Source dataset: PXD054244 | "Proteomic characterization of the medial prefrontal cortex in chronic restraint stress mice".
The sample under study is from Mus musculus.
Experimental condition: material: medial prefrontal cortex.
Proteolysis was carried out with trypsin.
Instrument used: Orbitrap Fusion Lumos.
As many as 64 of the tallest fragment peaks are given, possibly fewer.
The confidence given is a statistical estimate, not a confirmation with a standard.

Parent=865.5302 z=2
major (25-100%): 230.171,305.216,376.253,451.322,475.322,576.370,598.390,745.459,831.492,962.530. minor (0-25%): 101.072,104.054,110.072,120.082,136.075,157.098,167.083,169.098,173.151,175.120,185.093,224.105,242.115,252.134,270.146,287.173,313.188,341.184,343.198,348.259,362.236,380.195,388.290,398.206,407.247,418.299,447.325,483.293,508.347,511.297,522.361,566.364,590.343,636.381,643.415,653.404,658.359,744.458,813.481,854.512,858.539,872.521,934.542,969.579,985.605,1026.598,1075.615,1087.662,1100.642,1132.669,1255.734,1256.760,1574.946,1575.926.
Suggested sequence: (tmtpro)-AVPATQIFFK(tmtpro) [secure, 99%]
Mods: a TMTpro tag on the N-terminus and a TMTpro tag on K10 | Chemical formula: C71[13C]14H134N14[15N]4O19 | Monoisotopic mass: 1729.0424 Da | Cleavages seen: 8 of 9 | Protein's organism: Mus musculus | Precursor neutral mass: 1729.046 Da | Order not fixed by the main ion series: P3-A4
Identified fragments: 451.322 is y1 | 598.390 is y2 | 745.459 is y3 | 858.539 is y4 | 1255.734 is y8 | 376.253 is b1 | 475.322 is b2 | 643.415 is b4 | 744.458 is b5 | 872.521 is b6 | 985.605 is b7 | 1132.669 is b8 | 969.579 is y5-NH3 | 854.512 is b6-H2O | 348.259 is a1 | 447.325 is a2 | 169.098 is PA internal | 252.134 is PAT-H2O internal | 270.146 is PAT internal | 343.198 is TQI internal | 398.206 is PATQ internal | 658.359 is PATQIF internal | 101.072 is imm(Q) | 120.082 is imm(F) | 305.216 is cleaved tag